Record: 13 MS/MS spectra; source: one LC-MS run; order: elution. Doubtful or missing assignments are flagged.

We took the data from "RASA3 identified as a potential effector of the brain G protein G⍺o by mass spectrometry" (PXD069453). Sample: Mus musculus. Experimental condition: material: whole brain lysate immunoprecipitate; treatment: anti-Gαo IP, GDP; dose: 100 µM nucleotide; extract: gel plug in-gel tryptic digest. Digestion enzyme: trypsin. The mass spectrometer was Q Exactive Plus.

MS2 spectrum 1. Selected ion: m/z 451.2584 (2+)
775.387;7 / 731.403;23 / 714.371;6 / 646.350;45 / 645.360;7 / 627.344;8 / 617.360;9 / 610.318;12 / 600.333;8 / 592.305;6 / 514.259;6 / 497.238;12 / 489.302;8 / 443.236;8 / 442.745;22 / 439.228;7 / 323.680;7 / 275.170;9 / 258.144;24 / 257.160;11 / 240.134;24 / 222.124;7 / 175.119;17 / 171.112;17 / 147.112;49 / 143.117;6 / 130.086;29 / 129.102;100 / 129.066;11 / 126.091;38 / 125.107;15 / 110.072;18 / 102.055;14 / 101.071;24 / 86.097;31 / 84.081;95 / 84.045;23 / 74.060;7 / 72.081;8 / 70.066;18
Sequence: [Acetyl]-KNQTLQK
Estimated probability: 90%
Lower-ranked matches: none in contention
Elemental formula: C38H68N12O13
Precursor error: -0.7 ppm
Observed mass: 900.502 Da
Residues whose order the peaks leave open: none
Fragment assignments: y1 +K (147.112) | y2 +Q (275.170) | y4 +TL (489.302) | y5 +Q (617.360) | y6 +N (731.403) | b1 +[Acetyl]-K (171.112) | b4 +NQT (514.259) | b5 +L (627.344) | y1-H2O (129.102) | y1-NH3 (130.086) | y2-NH3 (258.144) | y5-NH3 (600.333) | y6-NH3 (714.371) | b4-NH3 (497.238) | b5-NH3 (610.318) | a1 (143.117) | a2 (257.160) | prec-NH3++ (442.745) | imm(T) (74.060) | imm(Q-NH3) (84.045) | imm(K-NH3) (84.081) | imm(L/I) (86.097) | imm(Q) (101.071)

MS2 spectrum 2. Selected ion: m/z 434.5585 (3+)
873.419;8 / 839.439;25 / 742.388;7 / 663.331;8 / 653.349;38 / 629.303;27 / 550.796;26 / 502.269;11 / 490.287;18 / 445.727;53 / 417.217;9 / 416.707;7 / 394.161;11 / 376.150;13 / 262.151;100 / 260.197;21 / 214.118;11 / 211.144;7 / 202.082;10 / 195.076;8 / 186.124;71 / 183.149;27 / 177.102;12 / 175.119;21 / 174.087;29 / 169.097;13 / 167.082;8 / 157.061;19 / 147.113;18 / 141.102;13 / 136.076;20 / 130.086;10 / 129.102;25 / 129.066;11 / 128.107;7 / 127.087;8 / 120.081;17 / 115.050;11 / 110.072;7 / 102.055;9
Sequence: NSPLPYRPDSR
Estimated probability: 99%
Lower-ranked matches: none in contention
Elemental formula: C56H88N18O18
Precursor error: +1.0 ppm
From protein: Actin-binding LIM protein 1 (Ablim1, Q8K4G5)
Observed mass: 1300.654 Da
Residues whose order the peaks leave open: N1-S2, P5-D9
Fragment assignments: y1 +R (175.119) | y2 +S (262.151) | y7++ (445.727) | y8++ +L (502.269) | y9++ +P (550.796) | b2 +NS (202.082) | y7-NH3 (873.419) | a2 (174.087) | int(PYRPD) (629.303) | imm(Y) (136.076)

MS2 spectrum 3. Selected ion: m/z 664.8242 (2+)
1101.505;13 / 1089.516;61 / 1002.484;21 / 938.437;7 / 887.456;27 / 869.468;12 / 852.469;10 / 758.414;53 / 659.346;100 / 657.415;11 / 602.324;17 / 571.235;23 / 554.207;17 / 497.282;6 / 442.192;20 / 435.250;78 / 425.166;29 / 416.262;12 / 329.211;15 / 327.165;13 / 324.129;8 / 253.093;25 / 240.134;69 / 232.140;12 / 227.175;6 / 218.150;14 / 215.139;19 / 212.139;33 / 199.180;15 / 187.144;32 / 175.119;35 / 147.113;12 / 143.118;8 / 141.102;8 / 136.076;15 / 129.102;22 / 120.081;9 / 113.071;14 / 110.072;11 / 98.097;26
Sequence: [Delta:H(2)C(2)]-VNSDEVGGEALGR
Estimated probability: 85%
Lower-ranked matches: other, probability 15%
Precursor error: -2.2 ppm
Observed mass: 1327.634 Da
Residues whose order the peaks leave open: V1-N2, G8-E9, A10-L11
Fragment assignments: y1 +R (175.119) | y2 +G (232.140) | y4 +AL (416.262) | y6 +GE (602.324) | y7 +G (659.346) | y8 +V (758.414) | y9 +E (887.456) | y10 +D (1002.484) | y11 +S (1089.516) | b2 +[Delta:H(2)C(2)]-VN (240.134) | b3 +S (327.165) | b4 +D (442.192) | b5 +E (571.235) | b4-NH3 (425.166) | b5-NH3 (554.207) | a1 (98.097) | a2 (212.139)

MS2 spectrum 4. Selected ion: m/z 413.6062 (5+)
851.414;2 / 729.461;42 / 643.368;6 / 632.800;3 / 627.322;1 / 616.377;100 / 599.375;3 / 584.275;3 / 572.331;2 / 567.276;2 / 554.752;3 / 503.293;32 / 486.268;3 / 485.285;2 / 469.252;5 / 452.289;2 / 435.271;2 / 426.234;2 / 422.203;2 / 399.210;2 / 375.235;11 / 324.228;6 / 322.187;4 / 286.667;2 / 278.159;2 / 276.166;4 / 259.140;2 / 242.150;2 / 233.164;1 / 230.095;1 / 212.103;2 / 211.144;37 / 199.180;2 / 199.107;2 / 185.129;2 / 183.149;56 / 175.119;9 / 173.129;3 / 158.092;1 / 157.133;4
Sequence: TPNLSSSLPC[Carbamidomethyl]SHLDSHRR
Estimated probability: 80%
Lower-ranked matches: other, probability 20%
Observed mass: 2062.995 Da
Fragment assignments: y1 +R (175.119) | y4++ +SHR (278.159) | y9++ (584.275) | y10++ +P (632.800) | y10+++ (422.203) | b2 +TP (199.107) | b4 +NL (426.234) | y1-NH3 (158.092)

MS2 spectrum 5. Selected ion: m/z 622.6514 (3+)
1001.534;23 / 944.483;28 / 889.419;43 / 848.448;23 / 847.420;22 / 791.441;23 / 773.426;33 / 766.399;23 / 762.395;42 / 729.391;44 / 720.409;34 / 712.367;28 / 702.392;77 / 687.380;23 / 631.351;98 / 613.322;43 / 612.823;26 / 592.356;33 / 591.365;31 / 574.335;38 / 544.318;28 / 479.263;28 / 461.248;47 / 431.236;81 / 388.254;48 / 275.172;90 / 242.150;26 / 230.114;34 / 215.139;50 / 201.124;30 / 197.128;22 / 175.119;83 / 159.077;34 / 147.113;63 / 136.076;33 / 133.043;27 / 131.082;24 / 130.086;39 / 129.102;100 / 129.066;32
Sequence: QQIGSSAMPYKRNPMR isolated at M+2
Estimated probability: 40%
Lower-ranked matches: GNLGAGNGNLQGPRHM[Oxidation]QK isolated at M+1, probability 5%; other, probability 55%
Different peptides fit this precursor.
Observed mass: 1864.932 Da (M+2 peak)
Fragment assignments for the leading candidate: y1 +R (175.119) | imm(Y) (136.076)

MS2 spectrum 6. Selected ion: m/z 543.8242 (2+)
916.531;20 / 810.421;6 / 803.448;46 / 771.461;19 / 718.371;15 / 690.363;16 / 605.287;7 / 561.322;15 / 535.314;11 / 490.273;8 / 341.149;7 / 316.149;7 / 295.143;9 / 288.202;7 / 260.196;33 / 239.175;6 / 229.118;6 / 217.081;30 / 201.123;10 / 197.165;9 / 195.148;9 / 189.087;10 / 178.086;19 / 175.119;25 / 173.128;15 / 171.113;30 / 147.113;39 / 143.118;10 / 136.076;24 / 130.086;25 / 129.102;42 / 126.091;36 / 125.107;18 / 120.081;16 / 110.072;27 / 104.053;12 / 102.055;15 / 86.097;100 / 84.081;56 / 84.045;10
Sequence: [Acetyl]-KLLEATELK
Estimated probability: 90%
Lower-ranked matches: none in contention
Elemental formula: C49H87N11O16
Precursor error: +0.6 ppm
From protein: Spectrin alpha chain, non-erythrocytic 1 (Sptan1, P16546)
Observed mass: 1085.634 Da
Residues whose order the peaks leave open: A5-E7
Fragment assignments: y1 +K (147.113) | y2 +L (260.196) | y5 +ATE (561.322) | y6 +E (690.363) | y7 +L (803.448) | y8 +L (916.531) | b1 +[Acetyl]-K (171.113) | y1-H2O (129.102) | y1-NH3 (130.086) | b7-NH3 (810.421) | a1 (143.118) | prec-NH3++ (535.314) | imm(E-H2O) (84.045) | imm(K-NH3) (84.081) | imm(L/I) (86.097) | imm(E) (102.055)

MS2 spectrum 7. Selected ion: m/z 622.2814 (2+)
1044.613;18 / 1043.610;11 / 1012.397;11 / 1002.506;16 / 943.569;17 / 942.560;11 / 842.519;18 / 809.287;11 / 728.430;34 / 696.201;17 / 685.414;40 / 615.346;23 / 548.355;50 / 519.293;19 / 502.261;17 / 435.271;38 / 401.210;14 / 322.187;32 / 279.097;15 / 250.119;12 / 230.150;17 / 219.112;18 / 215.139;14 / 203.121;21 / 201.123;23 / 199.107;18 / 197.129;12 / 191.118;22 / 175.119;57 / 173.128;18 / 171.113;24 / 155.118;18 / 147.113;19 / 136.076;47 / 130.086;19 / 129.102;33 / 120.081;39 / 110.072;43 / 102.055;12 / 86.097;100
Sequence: C[Pyro-carbamidomethyl]GDNEHLIFR
Estimated probability: 70%
Lower-ranked matches: other, probability 30%
Observed mass: 1242.548 Da
Fragment assignments: y1 +R (175.119) | y2 +F (322.187) | y3 +I (435.271) | y4 +L (548.355) | y5 +H (685.414) | b6 (696.201) | b7 +L (809.287) | imm(L/I) (86.097) | imm(E) (102.055) | imm(H) (110.072) | imm(F) (120.081)

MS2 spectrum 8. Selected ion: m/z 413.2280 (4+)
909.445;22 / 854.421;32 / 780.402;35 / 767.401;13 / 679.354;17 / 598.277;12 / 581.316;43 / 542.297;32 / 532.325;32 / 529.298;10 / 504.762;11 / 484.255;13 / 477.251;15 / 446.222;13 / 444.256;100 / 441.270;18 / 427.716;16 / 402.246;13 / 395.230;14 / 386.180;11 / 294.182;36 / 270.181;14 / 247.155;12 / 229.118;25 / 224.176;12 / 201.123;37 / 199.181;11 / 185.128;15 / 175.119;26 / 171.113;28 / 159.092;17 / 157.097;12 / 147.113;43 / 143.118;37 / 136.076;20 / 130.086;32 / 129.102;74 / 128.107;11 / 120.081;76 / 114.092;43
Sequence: [Acetyl]-VKTTGIVETHFTFK
Estimated probability: 80%
Lower-ranked matches: other, probability 20%
Observed mass: 1648.883 Da
Fragment assignments: y1 +K (147.113) | y2 +F (294.182) | y3 +T (395.230) | y4 +F (542.297) | y5 +H (679.354) | y6 +T (780.402) | y7 +E (909.445) | y8++ +V (504.762) | b2 +[Acetyl]-VK (270.181) | b5 +TTG (529.298) | y1-H2O (129.102) | y1-NH3 (130.086) | y7-H2O++ (446.222) | a1 (114.092) | int(THF) (386.180) | imm(F) (120.081)

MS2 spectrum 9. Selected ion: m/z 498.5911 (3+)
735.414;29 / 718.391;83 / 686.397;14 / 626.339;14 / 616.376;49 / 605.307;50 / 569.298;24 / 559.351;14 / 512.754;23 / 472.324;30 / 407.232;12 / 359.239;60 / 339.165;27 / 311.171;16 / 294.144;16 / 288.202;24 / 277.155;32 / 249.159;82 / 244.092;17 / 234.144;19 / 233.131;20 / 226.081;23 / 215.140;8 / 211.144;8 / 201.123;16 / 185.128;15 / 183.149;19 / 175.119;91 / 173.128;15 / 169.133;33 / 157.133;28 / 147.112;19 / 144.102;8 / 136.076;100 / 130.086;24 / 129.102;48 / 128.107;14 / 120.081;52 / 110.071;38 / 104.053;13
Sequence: ENLLEEQGSIALR, carrying a sodium ion in place of a proton (+21.982 Da) at an undetermined site
Estimated probability: 90%
Lower-ranked matches: none in contention
From protein: Spectrin alpha chain, non-erythrocytic 1 (Sptan1, P16546)
Observed mass: 1492.751 Da
Fragment assignments: y1 +R (175.119) | y2 +L (288.202) | y3 +A (359.239) | y4 +I (472.324) | y5 +S (559.351) | y6 +G (616.376) | y9++ +EE[Cation:Na]Q (512.754) | y10++ +L (569.298) | b2 +EN (244.092) | b2-H2O (226.081) | b3-H2O (339.165)

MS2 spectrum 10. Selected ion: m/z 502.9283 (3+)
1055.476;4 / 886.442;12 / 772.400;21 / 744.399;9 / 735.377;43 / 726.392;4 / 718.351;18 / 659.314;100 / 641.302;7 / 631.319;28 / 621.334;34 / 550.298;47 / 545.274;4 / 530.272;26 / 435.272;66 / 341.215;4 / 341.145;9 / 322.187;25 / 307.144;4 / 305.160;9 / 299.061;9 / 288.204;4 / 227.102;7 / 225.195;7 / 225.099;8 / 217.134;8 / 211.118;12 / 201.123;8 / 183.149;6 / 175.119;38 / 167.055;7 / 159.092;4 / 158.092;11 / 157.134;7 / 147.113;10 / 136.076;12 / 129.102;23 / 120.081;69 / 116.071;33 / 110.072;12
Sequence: [Delta:H(2)C(2)]-ARFEELNADLFR
Estimated probability: 65%
Lower-ranked matches: other, probability 35%
Observed mass: 1505.763 Da
Fragment assignments: y1 +R (175.119) | y2 +F (322.187) | y3 +L (435.272) | y4 +D (550.298) | y5 +A (621.334) | y6 +N (735.377) | b4 (530.272) | b5 +E (659.314) | b6 +L (772.400) | b7 +N (886.442) | y1-NH3 (158.092) | y2-NH3 (305.160) | y6-NH3 (718.351) | b5-H2O (641.302) | b9-NH3 (1055.476) | a5 (631.319) | a6 (744.399) | imm(F) (120.081)

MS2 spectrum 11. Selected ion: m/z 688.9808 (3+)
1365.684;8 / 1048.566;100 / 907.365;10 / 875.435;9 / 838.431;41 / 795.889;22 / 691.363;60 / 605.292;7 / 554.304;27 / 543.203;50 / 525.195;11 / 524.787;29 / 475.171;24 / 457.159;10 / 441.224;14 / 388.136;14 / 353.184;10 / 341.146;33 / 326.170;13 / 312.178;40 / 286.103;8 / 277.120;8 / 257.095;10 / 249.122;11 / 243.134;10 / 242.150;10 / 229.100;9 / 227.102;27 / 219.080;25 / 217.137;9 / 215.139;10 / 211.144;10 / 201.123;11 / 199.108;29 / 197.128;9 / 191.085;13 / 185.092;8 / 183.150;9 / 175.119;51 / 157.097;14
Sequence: C[Pyro-carbamidomethyl]LMSPENSDPLFHLEHR
Estimated probability: 75%
Lower-ranked matches: other, probability 25%
Observed mass: 2063.921 Da
Fragment assignments: y1 +R (175.119) | y2 +H (312.178) | y3 +E (441.224) | y4 +L (554.304) | y5 +H (691.363) | y6 +F (838.431) | y8 +PL (1048.566) | y8++ (524.787) | y13++ (795.889) | b2 +C[Pyro-carbamidomethyl]L (257.095) | b3 +M (388.136) | b4 +S (475.171) | b4-H2O (457.159) | a2 (229.100) | int(SP-CO) (157.097) | int(PL-CO) (183.150) | int(SP) (185.092) | int(MS-CO) (191.085) | int(PE-CO) (199.108) | int(PL) (211.144) | int(LE-CO) (215.139) | int(MS) (219.080) | int(PE) (227.102) | int(LE) (243.134) | int(DPL) (326.170) | int(PEN) (341.146) | int(PENSD) (543.203)

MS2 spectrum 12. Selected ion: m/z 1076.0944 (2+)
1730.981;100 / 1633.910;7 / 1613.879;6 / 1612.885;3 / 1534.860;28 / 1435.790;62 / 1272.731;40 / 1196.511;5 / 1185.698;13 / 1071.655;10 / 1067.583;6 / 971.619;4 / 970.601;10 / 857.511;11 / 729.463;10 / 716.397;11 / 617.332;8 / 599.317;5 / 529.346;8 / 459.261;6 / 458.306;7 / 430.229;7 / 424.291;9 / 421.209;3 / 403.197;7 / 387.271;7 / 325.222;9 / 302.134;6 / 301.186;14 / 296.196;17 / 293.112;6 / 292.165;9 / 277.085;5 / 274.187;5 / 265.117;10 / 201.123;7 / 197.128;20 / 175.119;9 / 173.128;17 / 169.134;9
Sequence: Q[Deamidated]YKPVVYSNTIQSLAAIVR
Estimated probability: 98%
Lower-ranked matches: none in contention
Elemental formula: C98H159N25O29
Precursor error: +0.3 ppm
From protein: Guanine nucleotide-binding protein G(o) subunit alpha (Gnao1, P18872)
Observed mass: 2150.174 Da
Residues whose order the peaks leave open: Q1-Y2, S13-L14
Fragment assignments: y1 +R (175.119) | y2 +V (274.187) | y3 +I (387.271) | y4 +A (458.306) | y5 +A (529.346) | y7 +SL (729.463) | y8 +Q (857.511) | y9 +I (970.601) | y10 +T (1071.655) | y11 +N (1185.698) | y12 +S (1272.731) | y13 +Y (1435.790) | y14 +V (1534.860) | y15 +V (1633.910) | y16 +P (1730.981) | b2 +Q[Deamidated]Y (293.112) | b3 +K (421.209) | b5 +PV (617.332) | b6 +V (716.397) | b3-H2O (403.197) | b5-H2O (599.317) | a2 (265.117) | prec-NH3++ (1067.583) | int(PV-CO) (169.134) | int(SL-CO) (173.128) | int(PV) (197.128) | int(SL) (201.123) | int(YK) (292.165) | int(PVV) (296.196) | int(KPV) (325.222) | int(KPVV) (424.291) | int(TIQS) (430.229) | int(PVVY) (459.261)

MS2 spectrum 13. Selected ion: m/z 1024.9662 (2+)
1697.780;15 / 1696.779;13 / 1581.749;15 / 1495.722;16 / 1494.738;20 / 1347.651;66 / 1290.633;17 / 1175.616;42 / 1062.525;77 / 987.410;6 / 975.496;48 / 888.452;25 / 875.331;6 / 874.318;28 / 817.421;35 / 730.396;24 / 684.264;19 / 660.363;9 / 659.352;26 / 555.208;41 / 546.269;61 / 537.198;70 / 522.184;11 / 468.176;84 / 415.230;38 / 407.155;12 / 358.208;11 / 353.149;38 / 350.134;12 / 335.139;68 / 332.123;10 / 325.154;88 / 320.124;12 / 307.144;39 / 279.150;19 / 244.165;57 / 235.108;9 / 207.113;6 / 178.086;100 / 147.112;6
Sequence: [Acetyl]-YFDSFGDLSSASAIMGNPK
Estimated probability: 85%
Lower-ranked matches: other, probability 15%
Elemental formula: C91H133N21O31S
Precursor error: -0.9 ppm
Observed mass: 2047.918 Da
Residues whose order the peaks leave open: Y1-F2
Fragment assignments: y1 +K (147.112) | y2 +P (244.165) | y3 +N (358.208) | y4 +G (415.230) | y5 +M (546.269) | y6 +I (659.352) | y7 +A (730.396) | y8 +S (817.421) | y9 +A (888.452) | y10 +S (975.496) | y11 +S (1062.525) | y12 +L (1175.616) | y13 +D (1290.633) | y14 +G (1347.651) | y15 +F (1494.738) | y16 +S (1581.749) | y17 +D (1696.779) | b2 +[Acetyl]-YF (353.149) | b3 +D (468.176) | b4 +S (555.208) | b7 +FGD (874.318) | b8 +L (987.410) | b2-H2O (335.139) | b4-H2O (537.198) | b5-H2O (684.264) | a1 (178.086) | a2 (325.154) | int(SF-CO) (207.113) | int(SF) (235.108) | int(FGD) (320.124) | int(FDS-H2O) (332.123) | int(FDS) (350.134) | int(DSFG) (407.155) | y17 isotope (1697.780)